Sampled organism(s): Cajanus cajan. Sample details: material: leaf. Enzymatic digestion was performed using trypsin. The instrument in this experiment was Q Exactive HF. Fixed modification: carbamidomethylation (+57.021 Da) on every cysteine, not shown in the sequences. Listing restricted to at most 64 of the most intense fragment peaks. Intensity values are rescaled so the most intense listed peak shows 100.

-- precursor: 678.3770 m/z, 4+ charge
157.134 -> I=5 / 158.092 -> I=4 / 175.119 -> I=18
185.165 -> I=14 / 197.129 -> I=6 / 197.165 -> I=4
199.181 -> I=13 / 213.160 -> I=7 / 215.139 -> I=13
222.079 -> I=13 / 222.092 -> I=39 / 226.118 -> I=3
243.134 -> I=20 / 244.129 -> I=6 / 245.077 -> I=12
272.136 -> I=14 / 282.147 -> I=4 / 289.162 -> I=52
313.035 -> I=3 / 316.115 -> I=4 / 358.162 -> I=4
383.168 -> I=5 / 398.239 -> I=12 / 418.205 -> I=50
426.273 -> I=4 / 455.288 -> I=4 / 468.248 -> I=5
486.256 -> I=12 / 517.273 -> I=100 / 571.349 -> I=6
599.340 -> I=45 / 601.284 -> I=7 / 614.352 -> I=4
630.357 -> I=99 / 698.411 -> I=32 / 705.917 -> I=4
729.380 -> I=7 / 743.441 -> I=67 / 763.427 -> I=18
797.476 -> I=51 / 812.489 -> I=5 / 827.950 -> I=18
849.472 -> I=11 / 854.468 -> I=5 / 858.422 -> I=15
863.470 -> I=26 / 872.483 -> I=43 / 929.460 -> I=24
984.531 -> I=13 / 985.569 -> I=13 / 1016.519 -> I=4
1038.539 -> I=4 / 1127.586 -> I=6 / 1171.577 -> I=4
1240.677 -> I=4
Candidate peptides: {"KDELIVVKPTTSVDEALEILVENR": "almost certain"}
Mods: none
Elemental formula: C119H204N30O41
Share of listed intensity explained: 81%
Cleavages seen: 16 of 23
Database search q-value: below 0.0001
Protein: Uncharacterized protein MJ1426 family (KK1_013133, A0A151TIG5)
Location: 4-27
Labelled peaks: 158.092 -> y1-NH3, 175.119 -> y1, 185.165 -> internal IV-CO, 213.160 -> internal IV, 215.139 -> internal EL-CO, 226.118 -> b2-H2O, 243.134 -> internal EL, 244.129 -> b2, 245.077 -> internal DE, 272.136 -> y2-NH3, 289.162 -> y2, 316.115 -> internal DEA, 358.162 -> internal DEL, 418.205 -> y3, 426.273 -> internal VKPT, 455.288 -> internal ELIV, 468.248 -> b4-H2O, 486.256 -> b4, 517.273 -> y4, 571.349 -> a5, 599.340 -> b5, 601.284 -> internal PTTSVD, 630.357 -> y5, 698.411 -> b6, 705.917 -> b13(2+), 743.441 -> y6, 763.427 -> b14(2+), 797.476 -> b7, 827.950 -> b15(2+), 854.468 -> y7-H2O, 863.470 -> b16(2+), 872.483 -> y7, 984.531 -> b18(2+), 985.569 -> y8